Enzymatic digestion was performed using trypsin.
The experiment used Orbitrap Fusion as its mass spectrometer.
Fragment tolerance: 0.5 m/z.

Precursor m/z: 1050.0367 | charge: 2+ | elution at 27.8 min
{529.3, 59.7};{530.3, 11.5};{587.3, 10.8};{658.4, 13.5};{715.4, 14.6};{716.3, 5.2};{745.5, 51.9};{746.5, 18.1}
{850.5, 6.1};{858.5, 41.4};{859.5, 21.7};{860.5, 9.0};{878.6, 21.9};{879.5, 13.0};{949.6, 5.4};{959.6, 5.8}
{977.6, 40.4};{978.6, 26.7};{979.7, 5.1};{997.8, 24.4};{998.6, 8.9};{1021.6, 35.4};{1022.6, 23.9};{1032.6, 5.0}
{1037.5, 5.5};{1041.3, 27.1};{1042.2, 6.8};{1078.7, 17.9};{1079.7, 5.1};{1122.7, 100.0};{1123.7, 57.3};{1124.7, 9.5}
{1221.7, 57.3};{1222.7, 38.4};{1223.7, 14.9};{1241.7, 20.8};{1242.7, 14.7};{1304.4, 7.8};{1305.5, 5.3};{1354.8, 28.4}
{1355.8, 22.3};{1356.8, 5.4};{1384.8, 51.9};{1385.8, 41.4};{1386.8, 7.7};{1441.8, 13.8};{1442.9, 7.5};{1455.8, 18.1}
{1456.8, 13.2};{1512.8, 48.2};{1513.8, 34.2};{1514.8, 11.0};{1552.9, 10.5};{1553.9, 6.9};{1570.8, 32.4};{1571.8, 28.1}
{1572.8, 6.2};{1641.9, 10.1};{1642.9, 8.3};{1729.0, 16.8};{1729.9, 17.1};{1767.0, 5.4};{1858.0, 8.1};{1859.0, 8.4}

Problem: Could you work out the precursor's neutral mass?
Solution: With 1.00728 as the proton mass, (m/z − 1.00728) × 2 = 2098.059 Da.

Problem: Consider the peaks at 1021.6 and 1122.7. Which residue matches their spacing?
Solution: The two peaks differ by 101.1; this matches threonine (T), residue mass 101.0.

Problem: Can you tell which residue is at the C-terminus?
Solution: Arginine, written R.

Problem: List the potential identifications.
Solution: KLESEGAYVTYLSEPVASR
How sure: 99%

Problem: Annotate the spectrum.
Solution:
y5 529.3
y6 658.4
y7 745.5
y8 858.5
y9 1021.6
y10 1122.7
y11 1221.7
y12 1384.8
y13 1455.8
y14 1512.8
y15 1641.9
y16 1729.0
y17 1858.0
b5 587.3
b7 715.4
b8 878.6
b9 977.6
b10 1078.7
b11 1241.7
b12 1354.8
b13 1441.8
b14 1570.8
b16 1767.0
b9-H2O 959.6
b14-H2O 1552.9
a8 850.5
a9 949.6
prec-H2O^2 1041.3
y5 iso1 530.3
b7 iso1 716.3
y7 iso1 746.5
y8 iso1 859.5
b8 iso1 879.5
b9 iso1 978.6
y9 iso1 1022.6
b10 iso1 1079.7
y10 iso1 1123.7
y11 iso1 1222.7
b11 iso1 1242.7
b12 iso1 1355.8
y12 iso1 1385.8
b13 iso1 1442.9
y13 iso1 1456.8
y14 iso1 1513.8
b14 iso1 1571.8
y15 iso1 1642.9
y16 iso1 1729.9
y17 iso1 1859.0

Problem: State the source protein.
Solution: Nickel ABC transporter substrate-binding protein (nikA, A0ABT5ULU8), residues 261 to 279 (not unique: other genes encoding it, 1).

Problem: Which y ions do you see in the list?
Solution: y5, y6, y7, y8, y9, y10, y11, y12, y13, y14, y15, y16 and y17.